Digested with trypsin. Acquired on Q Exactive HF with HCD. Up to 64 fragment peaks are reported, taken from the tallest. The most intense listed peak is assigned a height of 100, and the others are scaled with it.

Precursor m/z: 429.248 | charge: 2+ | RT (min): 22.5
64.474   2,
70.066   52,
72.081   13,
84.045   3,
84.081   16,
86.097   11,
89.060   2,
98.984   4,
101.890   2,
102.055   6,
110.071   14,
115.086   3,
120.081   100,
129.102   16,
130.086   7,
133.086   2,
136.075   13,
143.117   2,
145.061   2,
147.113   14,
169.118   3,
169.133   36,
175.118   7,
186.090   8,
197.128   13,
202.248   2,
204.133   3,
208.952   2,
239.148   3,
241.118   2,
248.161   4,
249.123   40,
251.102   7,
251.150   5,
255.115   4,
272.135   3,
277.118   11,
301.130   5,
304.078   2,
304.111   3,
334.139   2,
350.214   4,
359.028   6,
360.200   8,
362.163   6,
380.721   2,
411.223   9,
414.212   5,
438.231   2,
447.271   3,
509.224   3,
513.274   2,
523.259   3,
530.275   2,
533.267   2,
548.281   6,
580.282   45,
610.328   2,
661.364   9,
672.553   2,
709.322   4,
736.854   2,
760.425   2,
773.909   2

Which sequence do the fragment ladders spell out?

Precursor neutral mass is 856.481 Da (m/z 429.248, charge state 2+).

The y ions, taken from the C-terminus, build up from water plus a proton (19.018):
y1 147.113: +128.095 = K
y2 248.161: +101.048 = T
y3 411.223: +163.062 = Y
y4 548.281: +137.058 = H
y5 661.364: +113.083 = L/I
y6 760.425: +99.061 = V
From the last y ion up to MH+: 97.06 = P

For the b series, read from the N-terminus and start from a proton (1.007):
b2 197.128: +196.121 = a gap consistent with P + V
b4 447.271: +250.143 = a gap consistent with H + L/I
b5 610.328: +163.057 = Y
Remaining mass between the last b ion and MH+ - H2O: 229.15 = a gap consistent with K + T

So the match is PVLHYTK, and its mass works out to 856.481 Da. The masses do not tell L from I, so that choice is not read from the ladders.

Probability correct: 99%
Annotation: 70.066 is imm(P); 72.081 is imm(V); 84.081 is imm(K-NH3); 86.097 is imm(L/I); 110.071 is imm(H); 129.102 is y1-H2O; 130.086 is y1-NH3; 136.075 is imm(Y); 147.113 is y1; 169.133 is a2; 197.128 is b2; 248.161 is y2; 380.721 is y6²⁺; 411.223 is y3; 414.212 is internal LHY; 447.271 is b4; 530.275 is y4-H2O; 548.281 is y4; 610.328 is b5; 661.364 is y5; 760.425 is y6